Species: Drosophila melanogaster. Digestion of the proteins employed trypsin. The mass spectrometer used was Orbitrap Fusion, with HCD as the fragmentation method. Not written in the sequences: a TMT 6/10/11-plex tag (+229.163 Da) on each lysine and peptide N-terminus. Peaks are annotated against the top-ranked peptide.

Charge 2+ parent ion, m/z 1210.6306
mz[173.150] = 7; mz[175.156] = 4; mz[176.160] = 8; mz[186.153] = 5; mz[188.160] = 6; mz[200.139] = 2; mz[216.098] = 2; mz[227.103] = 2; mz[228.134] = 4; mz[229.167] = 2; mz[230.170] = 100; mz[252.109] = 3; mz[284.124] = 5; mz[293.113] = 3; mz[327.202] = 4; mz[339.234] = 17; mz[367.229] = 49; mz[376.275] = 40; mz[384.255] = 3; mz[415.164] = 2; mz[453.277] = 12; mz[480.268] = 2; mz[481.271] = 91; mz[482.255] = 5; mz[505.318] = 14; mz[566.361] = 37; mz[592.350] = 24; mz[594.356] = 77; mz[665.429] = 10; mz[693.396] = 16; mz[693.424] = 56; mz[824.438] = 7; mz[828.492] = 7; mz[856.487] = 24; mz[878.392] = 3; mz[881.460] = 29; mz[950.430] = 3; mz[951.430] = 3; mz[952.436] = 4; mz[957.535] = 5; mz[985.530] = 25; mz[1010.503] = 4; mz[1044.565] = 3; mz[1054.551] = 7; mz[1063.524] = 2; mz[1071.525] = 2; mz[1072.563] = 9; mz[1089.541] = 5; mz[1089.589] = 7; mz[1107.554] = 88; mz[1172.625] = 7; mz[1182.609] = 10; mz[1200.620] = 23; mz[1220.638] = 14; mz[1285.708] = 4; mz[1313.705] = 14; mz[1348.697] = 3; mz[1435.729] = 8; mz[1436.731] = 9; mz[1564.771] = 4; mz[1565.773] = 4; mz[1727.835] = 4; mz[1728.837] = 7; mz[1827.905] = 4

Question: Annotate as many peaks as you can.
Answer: 230.170 [intact tag], 481.271 [b2], 1107.554 [y8], 594.356 [b3], 693.424 [b4], 367.229 [b1], 376.275 [y1], 566.361 [a3], 881.460 [y6], 985.530 [b6], 592.350 [y3], 856.487 [b5], 1200.620 [b8], 339.234 [a1], 693.396 [y4], 1220.638 [y9], 505.318 [y2], 1313.705 [b9], 453.277 [a2], 665.429 [a4], 1182.609 [b8-H2O], 1072.563 [b7], 1436.731 [y11+i], 1435.729 [y11], 824.438 [y5], 828.492 [a5], 1172.625 [a8], 1054.551 [b7-H2O], 1089.541 [y8-H2O], 957.535 [a6], 284.124 [int PEG], 1285.708 [a9], 1010.503 [y7], 1565.773 [y12+i], 228.134 [int NI], 1564.771 [y12], 327.202 [int NIV], 293.113 [int YE], 1348.697 [y10], 1044.565 [a7], 200.139 [int NI-CO], 227.103 [int PE], 216.098 [int SQ], 415.164 [int PEGM]

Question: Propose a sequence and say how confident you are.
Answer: HNIVYESQLPEGMTSEK (0.99)

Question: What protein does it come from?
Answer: Titin (sls, Q9I7U4), residues 3772 to 3788; number of other genes with the same peptide: 1.